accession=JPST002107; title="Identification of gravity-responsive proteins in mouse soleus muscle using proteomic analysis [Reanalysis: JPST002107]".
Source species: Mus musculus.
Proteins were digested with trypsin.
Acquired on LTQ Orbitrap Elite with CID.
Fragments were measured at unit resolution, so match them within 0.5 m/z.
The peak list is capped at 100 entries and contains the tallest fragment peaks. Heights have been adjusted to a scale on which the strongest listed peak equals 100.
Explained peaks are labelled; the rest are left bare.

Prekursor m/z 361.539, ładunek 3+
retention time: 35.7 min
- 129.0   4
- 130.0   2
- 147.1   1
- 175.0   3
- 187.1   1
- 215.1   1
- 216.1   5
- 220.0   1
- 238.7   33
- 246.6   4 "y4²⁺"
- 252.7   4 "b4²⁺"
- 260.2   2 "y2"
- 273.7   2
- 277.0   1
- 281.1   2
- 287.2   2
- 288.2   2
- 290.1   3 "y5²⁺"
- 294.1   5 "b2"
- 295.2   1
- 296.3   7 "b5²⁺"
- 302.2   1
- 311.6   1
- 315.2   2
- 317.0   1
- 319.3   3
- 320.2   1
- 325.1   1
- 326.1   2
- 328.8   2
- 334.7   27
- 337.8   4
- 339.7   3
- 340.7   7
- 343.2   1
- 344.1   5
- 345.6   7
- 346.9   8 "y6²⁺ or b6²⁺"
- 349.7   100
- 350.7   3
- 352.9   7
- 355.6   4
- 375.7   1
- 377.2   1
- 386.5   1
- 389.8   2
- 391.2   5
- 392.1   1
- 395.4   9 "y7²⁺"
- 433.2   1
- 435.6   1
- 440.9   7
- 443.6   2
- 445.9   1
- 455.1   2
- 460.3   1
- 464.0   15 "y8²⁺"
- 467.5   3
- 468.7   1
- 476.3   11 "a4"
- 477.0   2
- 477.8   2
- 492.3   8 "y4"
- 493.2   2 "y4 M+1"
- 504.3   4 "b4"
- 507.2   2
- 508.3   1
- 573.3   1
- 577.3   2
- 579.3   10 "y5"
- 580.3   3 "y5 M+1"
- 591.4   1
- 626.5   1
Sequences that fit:
  [+57.0215]-VHPISTMIK 0.80
  VH[+57.0215]PISTMIK 0.05
These differ only in where the modification sits.
Observed mass: 1081.595 Da